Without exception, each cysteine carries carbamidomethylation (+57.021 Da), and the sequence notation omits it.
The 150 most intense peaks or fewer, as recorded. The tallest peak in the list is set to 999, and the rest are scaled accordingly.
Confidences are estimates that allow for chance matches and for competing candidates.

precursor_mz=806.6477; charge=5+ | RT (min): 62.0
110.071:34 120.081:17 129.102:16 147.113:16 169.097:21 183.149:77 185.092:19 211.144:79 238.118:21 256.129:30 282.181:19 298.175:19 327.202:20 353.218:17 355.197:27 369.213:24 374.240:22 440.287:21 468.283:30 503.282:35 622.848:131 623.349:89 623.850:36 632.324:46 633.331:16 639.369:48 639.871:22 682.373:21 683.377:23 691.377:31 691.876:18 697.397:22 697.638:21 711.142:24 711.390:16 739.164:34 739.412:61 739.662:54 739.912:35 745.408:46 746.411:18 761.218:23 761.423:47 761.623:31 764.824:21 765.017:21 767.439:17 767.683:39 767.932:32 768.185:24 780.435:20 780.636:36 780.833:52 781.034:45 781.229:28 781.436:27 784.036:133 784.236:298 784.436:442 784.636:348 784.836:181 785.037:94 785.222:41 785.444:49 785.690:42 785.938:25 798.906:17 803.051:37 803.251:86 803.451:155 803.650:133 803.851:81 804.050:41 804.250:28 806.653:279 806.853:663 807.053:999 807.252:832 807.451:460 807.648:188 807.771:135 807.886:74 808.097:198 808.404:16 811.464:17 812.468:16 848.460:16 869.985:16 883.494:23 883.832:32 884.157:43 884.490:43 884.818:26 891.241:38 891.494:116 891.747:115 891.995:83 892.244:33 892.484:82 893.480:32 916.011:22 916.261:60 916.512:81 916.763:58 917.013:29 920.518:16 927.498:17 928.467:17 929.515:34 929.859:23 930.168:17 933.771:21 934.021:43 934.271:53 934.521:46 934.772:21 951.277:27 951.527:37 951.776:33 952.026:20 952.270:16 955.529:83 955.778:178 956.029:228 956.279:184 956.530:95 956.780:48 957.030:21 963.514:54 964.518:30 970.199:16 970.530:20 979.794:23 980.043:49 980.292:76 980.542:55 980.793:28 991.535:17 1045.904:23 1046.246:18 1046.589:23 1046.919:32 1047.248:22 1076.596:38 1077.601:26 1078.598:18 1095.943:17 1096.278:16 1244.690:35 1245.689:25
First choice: LPSAVSQLVNLKELRVYHSSLVVDHPALAFLEENLK
Est. probability: 99%
Competing matches: none found
Calculated monoisotopic mass: 4028.2099 Da; Backbone bonds with an ion: 17 of 35; Protein match: Volume-regulated anion channel subunit LRRC8B (LRRC8B, Q6P9F7); Residues: 455-490; Taxon: Homo sapiens; Measured neutral mass: 4028.202 Da; Order not fixed by the main ion series: S6-Q7, L8-H18, S19-D24, P26-A27, N34-L35
Identified fragments: {"147.113": "y1+ +K", "374.240": "y3+ +NL", "503.282": "y4+ +E", "632.324": "y5+ +E", "745.408": "y6+ +L", "892.484": "y7+ +F", "963.514": "y8+ +A", "1076.596": "y9+ +L", "1244.690": "y11+ +PA", "622.848": "y11++", "691.377": "y12++ +H", "991.535": "y18++", "784.036": "y35^5", "211.144": "b2+ +LP", "298.175": "b3+ +S", "369.213": "b4+ +A", "468.283": "b5+ +V", "683.377": "b7+ +SQ", "883.494": "b24+++", "129.102": "y1-H2O+", "682.373": "y12-H2O++", "183.149": "a2+", "440.287": "a5+", "803.051": "parent-H2O^5", "803.251": "parent-NH3^5", "806.653": "parent^5", "110.071": "immonium H", "120.081": "immonium F", "623.349": "y11++ isotope", "623.850": "y11++ 2nd isotope", "633.331": "y5+ isotope", "691.876": "y12++ isotope", "746.411": "y6+ isotope", "784.236": "y35^5 isotope", "784.436": "y35^5 2nd isotope", "784.636": "y35^5 3rd isotope", "803.451": "parent-NH3^5 isotope", "803.650": "parent-NH3^5 2nd isotope", "803.851": "parent-NH3^5 3rd isotope", "806.853": "parent^5 isotope", "807.053": "parent^5 2nd isotope", "807.252": "parent^5 3rd isotope", "883.832": "b24+++ isotope", "893.480": "y7+ isotope", "964.518": "y8+ isotope", "1077.601": "y9+ isotope", "1078.598": "y9+ 2nd isotope", "1245.689": "y11+ isotope"}

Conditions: The sample was obtained from Homo sapiens. Protein cleavage by trypsin. Peptide fragmentation: HCD.